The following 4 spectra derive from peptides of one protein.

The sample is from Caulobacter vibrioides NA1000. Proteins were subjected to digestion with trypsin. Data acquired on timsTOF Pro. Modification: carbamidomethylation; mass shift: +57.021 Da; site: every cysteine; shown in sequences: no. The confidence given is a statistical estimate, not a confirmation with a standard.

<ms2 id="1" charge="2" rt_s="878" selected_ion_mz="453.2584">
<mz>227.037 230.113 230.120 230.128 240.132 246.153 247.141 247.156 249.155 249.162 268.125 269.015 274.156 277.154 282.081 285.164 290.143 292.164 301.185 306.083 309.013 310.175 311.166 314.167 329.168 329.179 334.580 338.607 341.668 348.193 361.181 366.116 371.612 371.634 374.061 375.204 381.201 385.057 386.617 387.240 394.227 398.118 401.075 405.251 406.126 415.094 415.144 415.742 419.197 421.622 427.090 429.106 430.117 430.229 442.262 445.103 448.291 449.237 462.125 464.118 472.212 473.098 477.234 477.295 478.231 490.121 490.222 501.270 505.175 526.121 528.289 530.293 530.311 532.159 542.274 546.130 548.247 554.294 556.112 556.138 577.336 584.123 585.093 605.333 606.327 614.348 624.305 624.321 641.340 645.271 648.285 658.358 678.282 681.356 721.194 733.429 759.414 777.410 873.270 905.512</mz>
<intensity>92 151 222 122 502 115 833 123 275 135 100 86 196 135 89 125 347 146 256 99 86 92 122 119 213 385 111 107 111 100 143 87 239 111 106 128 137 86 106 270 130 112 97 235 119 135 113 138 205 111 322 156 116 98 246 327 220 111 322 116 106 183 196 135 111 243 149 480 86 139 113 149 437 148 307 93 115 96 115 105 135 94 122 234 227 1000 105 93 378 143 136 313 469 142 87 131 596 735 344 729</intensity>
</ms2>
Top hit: KYLAEKPG (confidence 0.99)
Annotated peaks: 274.156 b2-H2O+; 292.164 b2+; 301.185 y3+; 329.179 internal AEK; 348.193 internal YLA; 387.240 b3-H2O+; 405.251 b3+; 415.742 b7++; 430.229 y4+; 442.262 internal LAEK; 477.234 internal YLAE; 501.270 y5+; 577.336 a5+; 605.333 b5+; 614.348 y6+; 733.429 b6+; 759.414 y7-H2O+; 777.410 y7+; 905.512 precursor+

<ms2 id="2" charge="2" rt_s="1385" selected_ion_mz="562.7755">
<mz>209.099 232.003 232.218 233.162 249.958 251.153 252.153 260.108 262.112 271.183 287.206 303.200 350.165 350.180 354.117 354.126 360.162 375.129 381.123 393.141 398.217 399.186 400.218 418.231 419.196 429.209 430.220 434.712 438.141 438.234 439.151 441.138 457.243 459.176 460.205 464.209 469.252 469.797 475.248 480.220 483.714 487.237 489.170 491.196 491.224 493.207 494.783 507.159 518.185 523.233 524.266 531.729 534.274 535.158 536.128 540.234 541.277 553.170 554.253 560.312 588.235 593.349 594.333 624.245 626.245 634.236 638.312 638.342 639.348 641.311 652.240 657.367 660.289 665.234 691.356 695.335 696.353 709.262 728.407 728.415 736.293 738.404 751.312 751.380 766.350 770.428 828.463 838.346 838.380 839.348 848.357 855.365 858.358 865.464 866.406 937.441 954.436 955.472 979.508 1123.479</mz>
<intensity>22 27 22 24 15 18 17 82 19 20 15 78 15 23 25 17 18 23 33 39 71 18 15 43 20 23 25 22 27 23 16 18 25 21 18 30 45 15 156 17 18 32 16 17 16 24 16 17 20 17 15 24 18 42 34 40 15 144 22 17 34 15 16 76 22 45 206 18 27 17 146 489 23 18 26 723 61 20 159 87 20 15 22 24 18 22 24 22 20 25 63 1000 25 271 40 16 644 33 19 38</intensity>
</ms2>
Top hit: AVVCGYGDVGK (confidence 0.99)
Annotated peaks: 260.108 internal VC; 303.200 y3+; 381.123 internal CGY; 393.141 internal GYGD; 400.218 y4-H2O+; 418.231 y4+; 430.220 b4+; 438.141 internal CGYG; 457.243 y5-H2O+; 475.248 y5+; 487.237 b5+; 554.253 precursor-NH3++; 638.312 y6+; 695.335 y7+; 838.346 y8-NH3+; 855.365 y8+; 954.436 y9+

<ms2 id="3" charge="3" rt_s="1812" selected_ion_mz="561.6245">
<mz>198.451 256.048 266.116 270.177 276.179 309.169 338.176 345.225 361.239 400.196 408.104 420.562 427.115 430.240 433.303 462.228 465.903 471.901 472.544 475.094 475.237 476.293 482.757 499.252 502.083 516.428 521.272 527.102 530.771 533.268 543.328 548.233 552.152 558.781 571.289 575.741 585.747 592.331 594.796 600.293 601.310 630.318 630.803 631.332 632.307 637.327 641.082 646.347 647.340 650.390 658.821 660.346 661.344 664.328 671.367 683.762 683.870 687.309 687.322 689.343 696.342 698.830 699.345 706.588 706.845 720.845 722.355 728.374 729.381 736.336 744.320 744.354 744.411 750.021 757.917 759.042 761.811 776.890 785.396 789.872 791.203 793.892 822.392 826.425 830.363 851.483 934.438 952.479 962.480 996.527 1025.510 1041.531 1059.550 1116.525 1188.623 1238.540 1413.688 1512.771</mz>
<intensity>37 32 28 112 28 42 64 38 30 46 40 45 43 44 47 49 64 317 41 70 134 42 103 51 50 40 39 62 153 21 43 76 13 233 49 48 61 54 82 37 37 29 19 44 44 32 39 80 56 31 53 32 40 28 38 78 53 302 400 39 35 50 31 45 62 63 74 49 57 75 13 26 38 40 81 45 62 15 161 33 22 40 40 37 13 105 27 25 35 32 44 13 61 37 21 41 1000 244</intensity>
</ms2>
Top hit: IGVPEAGPFKPDHYR (confidence 0.99)
Annotated peaks: 270.177 b3+; 338.176 y2+; 471.901 y12+++; 475.237 y3+; 521.272 y8-H2O++; 558.781 y9++; 658.821 y11++; 687.322 y5+; 698.830 y12-NH3++; 722.355 internal PFKPDH; 776.890 y14-NH3++; 785.396 y14++; 962.480 y7+; 1041.531 y8-H2O+; 1059.550 y8+; 1413.688 y12+; 1512.771 y13+

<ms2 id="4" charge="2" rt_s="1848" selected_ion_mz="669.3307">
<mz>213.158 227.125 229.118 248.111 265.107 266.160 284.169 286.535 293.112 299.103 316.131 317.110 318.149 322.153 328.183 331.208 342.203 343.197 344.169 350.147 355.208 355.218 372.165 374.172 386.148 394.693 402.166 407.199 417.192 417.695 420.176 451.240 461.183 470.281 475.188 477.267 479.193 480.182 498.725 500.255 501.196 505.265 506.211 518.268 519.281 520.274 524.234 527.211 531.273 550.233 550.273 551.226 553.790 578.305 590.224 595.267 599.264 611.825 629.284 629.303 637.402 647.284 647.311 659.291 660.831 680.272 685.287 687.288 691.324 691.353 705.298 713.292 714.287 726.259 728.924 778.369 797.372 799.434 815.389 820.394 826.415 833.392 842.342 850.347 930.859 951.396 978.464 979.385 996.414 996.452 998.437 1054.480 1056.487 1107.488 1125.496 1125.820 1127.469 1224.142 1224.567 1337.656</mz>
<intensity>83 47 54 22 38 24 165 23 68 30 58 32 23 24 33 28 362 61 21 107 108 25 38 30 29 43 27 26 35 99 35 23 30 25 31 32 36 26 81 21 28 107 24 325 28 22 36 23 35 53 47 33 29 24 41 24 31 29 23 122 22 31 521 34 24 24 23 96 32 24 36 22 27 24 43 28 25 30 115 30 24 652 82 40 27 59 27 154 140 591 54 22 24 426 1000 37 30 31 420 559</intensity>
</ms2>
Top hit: LVEYWEYAHK (confidence 0.99)
Annotated peaks: 213.158 b2+; 229.118 internal VE; 266.160 y2-H2O+; 284.169 y2+; 293.112 internal EY; 322.153 internal YW-CO; 342.203 b3+; 350.147 internal YW; 355.208 y3+; 372.165 internal YAH; 461.183 internal EYW-H2O; 477.267 a4+; 479.193 internal EYW; 498.725 y7++; 505.265 b4+; 518.268 y4+; 629.303 y5-H2O+; 647.311 y5+; 691.353 b5+; 815.389 y6-H2O+; 820.394 b6+; 833.392 y6+; 996.452 y7+; 1054.480 b8+; 1107.488 y8-H2O+; 1125.496 y8+; 1224.567 y9+; 1337.656 precursor+

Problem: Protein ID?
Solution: Adenosylhomocysteinase (ahcY, Q9ABH0).

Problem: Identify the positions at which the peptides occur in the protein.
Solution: LVEYWEYAHK (104-113), KYLAEKPG (167-174), AVVCGYGDVGK (249-259), IGVPEAGPFKPDHYR (448-462).

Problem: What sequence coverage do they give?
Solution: 44 out of 463 residues (10%).